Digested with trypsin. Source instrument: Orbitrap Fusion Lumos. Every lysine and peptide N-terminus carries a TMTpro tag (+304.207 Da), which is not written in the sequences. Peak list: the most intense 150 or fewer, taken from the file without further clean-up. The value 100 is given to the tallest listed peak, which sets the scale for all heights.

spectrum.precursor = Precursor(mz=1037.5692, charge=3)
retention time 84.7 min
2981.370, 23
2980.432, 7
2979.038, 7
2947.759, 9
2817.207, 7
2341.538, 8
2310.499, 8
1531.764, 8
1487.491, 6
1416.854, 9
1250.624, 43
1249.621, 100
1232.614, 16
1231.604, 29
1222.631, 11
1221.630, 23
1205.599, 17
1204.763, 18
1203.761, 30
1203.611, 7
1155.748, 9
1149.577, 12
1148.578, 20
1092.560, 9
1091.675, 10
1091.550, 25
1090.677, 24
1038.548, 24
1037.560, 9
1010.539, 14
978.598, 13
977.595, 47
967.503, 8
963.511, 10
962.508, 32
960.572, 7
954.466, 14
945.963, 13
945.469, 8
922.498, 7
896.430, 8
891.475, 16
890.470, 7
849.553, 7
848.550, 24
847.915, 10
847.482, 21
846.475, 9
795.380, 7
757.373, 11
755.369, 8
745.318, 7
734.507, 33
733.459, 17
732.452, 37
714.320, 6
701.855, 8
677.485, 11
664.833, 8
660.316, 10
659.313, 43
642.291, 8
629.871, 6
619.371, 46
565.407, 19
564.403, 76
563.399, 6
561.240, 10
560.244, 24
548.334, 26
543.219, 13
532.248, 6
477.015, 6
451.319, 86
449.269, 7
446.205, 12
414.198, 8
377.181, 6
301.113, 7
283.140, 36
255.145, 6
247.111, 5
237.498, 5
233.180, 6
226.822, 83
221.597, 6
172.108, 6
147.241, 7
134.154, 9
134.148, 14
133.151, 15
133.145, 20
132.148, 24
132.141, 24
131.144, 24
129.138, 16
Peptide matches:
* GSVAIDDEGTPGQYNVLIENGILK (confidence 99%)
Share of listed intensity explained: 71%; Cleavages seen: 18 of 23; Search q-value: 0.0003; Stretches of unproven order: G1-S2, P11-Q13, Y14-V16
Fragment annotation: 129.138 tag reporter; 131.144 tag reporter; 132.141 tag reporter; 132.148 tag reporter; 133.145 tag reporter; 133.151 tag reporter; 134.148 tag reporter; 134.154 tag reporter; 283.140 PGQ internal; 301.113 ENG internal; 377.181 YNV internal; 414.198 IENG internal; 446.205 PGQY internal; 449.269 b2; 451.319 y1; 548.334 b3; 560.244 PGQYN internal; 564.403 y2; 565.407 y2 M+1; 619.371 b4; 659.313 PGQYNV internal; 660.316 PGQYNV internal M+1; 677.485 y3; 732.452 b5; 733.459 b5 M+1; 734.507 y4; 847.482 b6; 848.550 y5; 849.553 y5 M+1; 960.572 y6-NH3; 962.508 b7; 963.511 b7 M+1; 977.595 y6; 978.598 y6 M+1; 1037.560 precursor+++; 1090.677 y7; 1091.550 b8; 1091.675 y7 M+1; 1092.560 b8 M+1; 1148.578 b9; 1149.577 b9 M+1; 1203.761 y8; 1204.763 y8 M+1; 1221.630 a10; 1222.631 a10 M+1; 1231.604 b10-H2O; 1232.614 b10-H2O M+1; 1249.621 b10; 1250.624 b10 M+1; 1531.764 b13